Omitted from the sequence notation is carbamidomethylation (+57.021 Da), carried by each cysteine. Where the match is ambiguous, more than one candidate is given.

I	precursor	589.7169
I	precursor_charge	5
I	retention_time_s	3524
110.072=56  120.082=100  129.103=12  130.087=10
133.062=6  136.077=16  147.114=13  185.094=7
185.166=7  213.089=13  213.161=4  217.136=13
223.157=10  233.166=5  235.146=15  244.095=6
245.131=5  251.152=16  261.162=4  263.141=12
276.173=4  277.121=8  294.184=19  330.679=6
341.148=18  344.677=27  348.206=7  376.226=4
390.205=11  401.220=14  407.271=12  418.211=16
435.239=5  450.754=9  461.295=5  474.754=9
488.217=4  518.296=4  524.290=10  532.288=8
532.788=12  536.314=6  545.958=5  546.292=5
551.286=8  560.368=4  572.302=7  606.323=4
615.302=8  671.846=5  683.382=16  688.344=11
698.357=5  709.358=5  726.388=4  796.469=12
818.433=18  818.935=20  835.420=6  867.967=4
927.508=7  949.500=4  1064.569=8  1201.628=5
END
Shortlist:
1. FPDQPIHIVYVPSHLHHMLFELFK | confident, 99%
Theoretical neutral mass: 2943.5258 Da
Mass error: +7.6 ppm
Intensity explained: 87%
Observed mass: 2943.548 Da
Order not fixed by the main ion series: F1-P2, D3-Q4, P5-I6, P12-S13, H14-L15
Peak annotations: 110.07 (immonium H), 120.08 (immonium F), 129.10 (y1-H2O), 130.09 (y1-NH3), 136.08 (immonium Y), 147.11 (y1), 185.09 (int PS), 185.17 (int IV-CO), 213.09 (int PD), 213.16 (int IV), 217.14 (a2), 223.16 (int IH-CO), 233.17 (int LF-CO), 235.15 (int VY-CO), 244.10 (int DQ), 245.13 (b2), 251.15 (int IH), 261.16 (int LF), 263.14 (int VY), 276.17 (y2-H2O), 277.12 (int FE), 294.18 (y2), 341.15 (int PDQ), 348.21 (int PIH), 376.23 (int IVY), 390.21 (int LFE), 407.27 (y3), 418.21 (b7^2), 435.24 (int PSHL), 474.75 (b8^2), 488.22 (b4), 518.30 (y4-H2O), 524.29 (b9^2), 532.79 (y8^2), 536.31 (y4), 545.96 (y13^3), 546.29 (y13^3 iso1), 551.29 (int PDQPI), 572.30 (int PSHLH), 683.38 (y5), 688.34 (int PDQPIH), 698.36 (b6), 709.36 (int PSHLHH), 726.39 (y11^2), 796.47 (y6), 818.43 (y13^2), 818.94 (y13^2 iso1), 835.42 (b7), 867.97 (y14^2), 927.51 (y7), 949.50 (y15^2), 1064.57 (y8), 1201.63 (y9)

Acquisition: organism=Homo sapiens. enzyme=trypsin. Fragmentation was done with HCD.